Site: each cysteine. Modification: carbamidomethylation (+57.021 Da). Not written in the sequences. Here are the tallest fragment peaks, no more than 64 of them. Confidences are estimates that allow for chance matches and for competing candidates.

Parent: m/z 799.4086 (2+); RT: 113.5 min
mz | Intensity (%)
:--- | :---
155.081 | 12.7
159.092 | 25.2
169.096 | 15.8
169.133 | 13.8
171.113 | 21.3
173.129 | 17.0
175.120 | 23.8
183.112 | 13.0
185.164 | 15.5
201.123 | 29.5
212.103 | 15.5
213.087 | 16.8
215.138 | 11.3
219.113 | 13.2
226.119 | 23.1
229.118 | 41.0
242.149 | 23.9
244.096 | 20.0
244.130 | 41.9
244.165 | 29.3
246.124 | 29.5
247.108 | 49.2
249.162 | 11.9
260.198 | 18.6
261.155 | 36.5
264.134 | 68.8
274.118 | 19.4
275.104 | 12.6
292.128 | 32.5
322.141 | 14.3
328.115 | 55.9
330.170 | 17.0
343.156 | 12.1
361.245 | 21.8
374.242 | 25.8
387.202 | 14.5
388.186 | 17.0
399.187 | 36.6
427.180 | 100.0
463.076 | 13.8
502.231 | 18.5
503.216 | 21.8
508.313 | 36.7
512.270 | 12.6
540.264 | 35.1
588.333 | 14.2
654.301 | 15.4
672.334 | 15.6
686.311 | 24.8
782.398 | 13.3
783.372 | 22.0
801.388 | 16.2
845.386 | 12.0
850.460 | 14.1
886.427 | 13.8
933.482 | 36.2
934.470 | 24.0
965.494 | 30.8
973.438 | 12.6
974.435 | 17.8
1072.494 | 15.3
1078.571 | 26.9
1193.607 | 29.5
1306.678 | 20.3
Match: QYLDLDDQVFTIK
Confidence: 0.99
Modified residues: none
Precursor mass error: -0.6 ppm
Intensity explained: 28%
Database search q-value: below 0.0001
Stretches of unproven order: Q1-Y2, D7-V9, I12-K13
Fragment matches:
mz,ion
264.134,a2
508.313,y4
292.128,b2
965.494,y8
1193.607,y10
1078.571,y9
503.216,b4-NH3
361.245,y3
1306.678,y11
274.118,b2-H2O
260.198,y2
502.231,b4-H2O
388.186,b3-NH3
1072.494,b9-H2O
387.202,b3-H2O
850.460,y7
275.104,b2-NH3
973.438,b8-H2O

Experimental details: Sample from Cupriavidus metallidurans CH34. Sample conditions: medium: Tris-buffered mineral salt medium with sodium gluconate. The digestion used trypsin. How were the spectra acquired? On Orbitrap Exploris 480, using HCD.